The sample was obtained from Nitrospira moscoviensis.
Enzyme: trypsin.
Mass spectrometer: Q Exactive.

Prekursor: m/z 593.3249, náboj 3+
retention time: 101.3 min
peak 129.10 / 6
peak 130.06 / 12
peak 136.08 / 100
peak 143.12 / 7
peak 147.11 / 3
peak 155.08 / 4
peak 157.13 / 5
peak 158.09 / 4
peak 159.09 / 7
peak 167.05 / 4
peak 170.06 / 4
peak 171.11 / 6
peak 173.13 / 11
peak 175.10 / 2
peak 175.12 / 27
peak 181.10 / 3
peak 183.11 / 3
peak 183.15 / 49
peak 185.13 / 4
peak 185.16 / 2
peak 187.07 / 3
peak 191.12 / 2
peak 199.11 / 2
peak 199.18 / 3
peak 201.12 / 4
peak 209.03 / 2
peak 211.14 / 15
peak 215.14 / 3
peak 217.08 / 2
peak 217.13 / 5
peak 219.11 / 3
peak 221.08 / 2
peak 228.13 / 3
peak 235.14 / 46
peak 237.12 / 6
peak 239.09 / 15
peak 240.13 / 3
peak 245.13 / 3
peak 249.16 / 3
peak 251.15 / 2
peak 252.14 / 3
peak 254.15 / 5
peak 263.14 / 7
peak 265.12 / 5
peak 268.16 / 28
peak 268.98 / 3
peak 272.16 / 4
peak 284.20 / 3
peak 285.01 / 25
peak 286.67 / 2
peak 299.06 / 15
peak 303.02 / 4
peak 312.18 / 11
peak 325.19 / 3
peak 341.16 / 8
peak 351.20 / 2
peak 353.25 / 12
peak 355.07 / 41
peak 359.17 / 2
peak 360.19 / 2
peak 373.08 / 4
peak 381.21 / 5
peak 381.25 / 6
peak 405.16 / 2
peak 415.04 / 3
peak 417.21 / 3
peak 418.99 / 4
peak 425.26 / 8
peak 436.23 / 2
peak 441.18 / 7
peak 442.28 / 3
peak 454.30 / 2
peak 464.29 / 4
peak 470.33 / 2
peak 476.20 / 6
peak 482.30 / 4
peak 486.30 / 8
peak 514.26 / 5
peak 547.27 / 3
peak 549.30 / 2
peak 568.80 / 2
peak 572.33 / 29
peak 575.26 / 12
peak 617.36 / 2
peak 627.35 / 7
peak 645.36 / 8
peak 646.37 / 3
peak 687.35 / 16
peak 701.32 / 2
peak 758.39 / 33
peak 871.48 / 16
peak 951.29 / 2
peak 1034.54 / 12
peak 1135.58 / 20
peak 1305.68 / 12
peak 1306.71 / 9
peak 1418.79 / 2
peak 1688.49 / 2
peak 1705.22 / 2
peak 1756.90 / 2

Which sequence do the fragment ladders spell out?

The precursor, m/z 593.3249 with charge state 3+, has neutral mass 1776.953 Da.

y ladder, starting at 19.018 for water plus a proton, read from the C-terminus:
y1 175.12: +156.10 = R
y2 312.18: +137.06 = H
y3 425.26: +113.08 = L/I
y4 572.33: +147.07 = F
y5 687.35: +115.02 = D
y6 758.39: +71.04 = A
y7 871.48: +113.09 = L/I
y8 1034.54: +163.06 = Y
y9 1135.58: +101.04 = T
y11 1305.68: +170.10 = maybe A + V, or G + L/I; order not shown
Mass difference, last y ion to MH+: 472.28 = unidentified residues

b ions read from the N-terminal end; the starting point is a proton (1.007):
b2 263.14: +262.13 = maybe V + Y; order not shown
b3 360.19: +97.05 = P

Across the two ladders, b 360.19 to the complement of y 1305.68: 113.10 = L/I

These singly charged ions give only part of the sequence: [262.13 Da]PL[170.10 Da]TYLADFLHR. Leu and Ile weigh the same, so both are written L.

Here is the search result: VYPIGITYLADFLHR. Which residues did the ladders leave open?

VY weighs 262.132, for the gap of 262.13.
GI weighs 170.106, for the gap of 170.10.
The peptide's calculated mass is 1776.956 Da.

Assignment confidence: 0.99
Labelled peaks: 136.08 = Imm-Y, 143.12 = int IG-CO, 157.13 = int LA-CO, 158.09 = y1-NH3, 171.11 = int IG, 175.12 = y1, 183.15 = int PI-CO, 185.13 = int LA, 187.07 = int AD, 211.14 = int PI, 215.14 = int IT, 235.14 = a2, 237.12 = int TY-CO, 245.13 = b2-H2O, 251.15 = int LH, 254.15 = int GIT-H2O, 263.14 = b2, 265.12 = int TY, 268.16 = int PIG, 272.16 = int GIT, 284.20 = int IGI, 286.67 = y4^2+, 312.18 = y2, 360.19 = b3, 381.25 = int PIGI, 425.26 = y3, 482.30 = int PIGIT, 572.33 = y4, 645.36 = int PIGITY, 687.35 = y5, 758.39 = y6, 871.48 = y7, 1034.54 = y8, 1135.58 = y9, 1305.68 = y11, 1418.79 = y12